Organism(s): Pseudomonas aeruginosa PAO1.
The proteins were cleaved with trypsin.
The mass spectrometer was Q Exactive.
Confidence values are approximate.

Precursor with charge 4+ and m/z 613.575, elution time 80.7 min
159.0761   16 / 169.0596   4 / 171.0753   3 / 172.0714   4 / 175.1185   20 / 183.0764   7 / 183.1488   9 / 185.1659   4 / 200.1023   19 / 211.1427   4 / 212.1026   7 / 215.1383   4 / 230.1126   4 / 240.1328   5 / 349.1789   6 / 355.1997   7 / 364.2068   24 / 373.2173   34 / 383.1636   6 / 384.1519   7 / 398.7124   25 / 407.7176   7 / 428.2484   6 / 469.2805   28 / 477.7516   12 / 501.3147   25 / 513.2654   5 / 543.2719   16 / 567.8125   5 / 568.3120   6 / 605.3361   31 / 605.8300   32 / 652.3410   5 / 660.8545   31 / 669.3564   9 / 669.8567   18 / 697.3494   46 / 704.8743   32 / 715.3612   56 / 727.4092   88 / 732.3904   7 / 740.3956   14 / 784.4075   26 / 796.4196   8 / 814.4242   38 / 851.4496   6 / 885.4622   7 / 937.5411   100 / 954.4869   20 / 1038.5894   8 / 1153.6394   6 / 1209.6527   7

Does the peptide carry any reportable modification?
No reportable modification.

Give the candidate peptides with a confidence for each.
KAEVDATVASAAQGNTPLPEKPTR (confidence 99%)

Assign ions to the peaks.
  159.0761 AS internal
  172.0714 GN internal
  175.1185 y1
  183.1488 PL-CO internal
  200.1023 AQ internal
  211.1427 PL internal
  212.1026 ASA-H2O internal
  230.1126 ASA internal
  349.1789 b7-H2O^2+
  355.1997 y6-H2O^2+
  364.2068 y6^2+
  373.2173 y3
  398.7124 b8-H2O^2+
  407.7176 b8^2+
  428.2484 b4
  469.2805 y8^2+
  477.7516 b10-H2O^2+
  501.3147 y4
  513.2654 b11-H2O^2+
  543.2719 b5
  567.8125 y10-H2O^2+
  568.3120 y10-NH3^2+
  605.3361 y11^2+
  660.8545 y12-NH3^2+
  669.3564 y12^2+
  697.3494 b7-H2O
  704.8743 y13^2+
  715.3612 b7
  727.4092 y6
  740.3956 y14^2+
  796.4196 b8-H2O
  814.4242 b8
  885.4622 b9
  937.5411 y8
  954.4869 b10-H2O
  1038.5894 y9
  1209.6527 y11

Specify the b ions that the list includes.
b4, b5, b7, b8 and b9.

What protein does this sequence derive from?
AsmA domain-containing protein (PA5146, Q9HU38), residues 423 to 446.

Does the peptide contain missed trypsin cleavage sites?
No cut occurred after K1, so the count is 1.